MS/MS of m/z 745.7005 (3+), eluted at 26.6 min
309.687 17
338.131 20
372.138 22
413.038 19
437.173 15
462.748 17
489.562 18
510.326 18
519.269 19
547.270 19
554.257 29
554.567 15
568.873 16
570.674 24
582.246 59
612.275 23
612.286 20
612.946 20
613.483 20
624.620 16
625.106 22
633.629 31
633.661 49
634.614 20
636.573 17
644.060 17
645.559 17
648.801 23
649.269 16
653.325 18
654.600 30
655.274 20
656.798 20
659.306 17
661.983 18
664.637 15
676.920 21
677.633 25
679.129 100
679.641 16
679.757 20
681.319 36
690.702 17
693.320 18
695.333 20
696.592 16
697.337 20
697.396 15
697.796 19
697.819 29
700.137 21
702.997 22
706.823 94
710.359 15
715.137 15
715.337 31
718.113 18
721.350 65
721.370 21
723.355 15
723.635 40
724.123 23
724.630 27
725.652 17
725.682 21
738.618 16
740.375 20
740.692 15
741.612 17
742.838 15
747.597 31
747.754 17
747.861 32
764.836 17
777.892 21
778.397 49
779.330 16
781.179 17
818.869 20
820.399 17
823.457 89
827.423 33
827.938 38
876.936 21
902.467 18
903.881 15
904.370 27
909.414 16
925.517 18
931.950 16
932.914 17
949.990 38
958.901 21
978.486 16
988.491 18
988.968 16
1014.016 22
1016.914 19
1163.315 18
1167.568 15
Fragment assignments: 510.33 (y4), 823.46 (y7 +PES), 462.75 (y8++ +T), 1167.57 (y10 +DQ), 721.37 (y12++ +HH), 777.89 (y13++ +L), 827.42 (y14++ +V), 1014.02 (y17++ +EPF), 338.13 (b3 +[-18.0106]-EPE), 582.25 (b5 +PF), 681.32 (b6 +V), 706.82 (b12++), 697.82 (b12-H2O++), 554.26 (a5), 653.33 (a6)
Putative peptide: [-18.0106]-EPEPFVLHHDQTPESHILK (toss-up, 40%)

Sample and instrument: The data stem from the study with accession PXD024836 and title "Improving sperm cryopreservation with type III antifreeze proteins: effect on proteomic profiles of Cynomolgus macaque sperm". Conditions of this sample: organism: Macaca fascicularis; material: sperm. Digestion enzyme: trypsin. Note that the instrument was timsTOF Pro.